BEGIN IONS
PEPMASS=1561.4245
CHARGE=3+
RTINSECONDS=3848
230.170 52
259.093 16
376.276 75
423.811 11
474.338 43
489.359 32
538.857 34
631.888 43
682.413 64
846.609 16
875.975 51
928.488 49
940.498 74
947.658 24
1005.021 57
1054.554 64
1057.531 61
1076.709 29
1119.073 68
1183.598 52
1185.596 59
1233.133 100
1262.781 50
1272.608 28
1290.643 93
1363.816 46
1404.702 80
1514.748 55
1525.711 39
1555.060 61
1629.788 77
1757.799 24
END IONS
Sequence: [Acetyl]-MADIDNK[TMT6plex]EQSELDQDLDDVEEVEEEETGEETK[TMT6plex]LK[TMT6plex], probability 0.90
Chemical formula: C187[13C]12H320N43[15N]3O80S; Theoretical neutral mass: 4681.2420 Da; Share of listed intensity explained: 49%; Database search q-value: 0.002; Organism: Homo sapiens; Neutral mass: 4681.252 Da
What each peak is: y1 = 376.276 | y2 = 489.359 | y3 = 846.609 | y3(2+) = 423.811 | y4 = 947.658 | y4(2+) = 474.338 | y5 = 1076.709 | y5(2+) = 538.857 | y7 = 1262.781 | y7(2+) = 631.888 | y8 = 1363.816 | y8(2+) = 682.413 | y11(2+) = 875.975 | y12(2+) = 940.498 | y14(2+) = 1054.554 | y15(2+) = 1119.073 | EE internal = 259.093 | whole tag = 230.170

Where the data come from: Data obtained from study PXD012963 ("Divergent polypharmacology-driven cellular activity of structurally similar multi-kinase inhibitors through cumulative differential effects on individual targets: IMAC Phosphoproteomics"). The analysed material came from Homo sapiens. Recorded for this sample: strain: NCI-H1155; material: cells; health: lung cancer cell line; dose: 1 µM; time: 3 h; extract: IMAC phosphopeptide enrichment; tmt channels: DMSO vehicle, foretinib, cabozantinib (duplicates each). Digested with trypsin. Instrument: Q Exactive.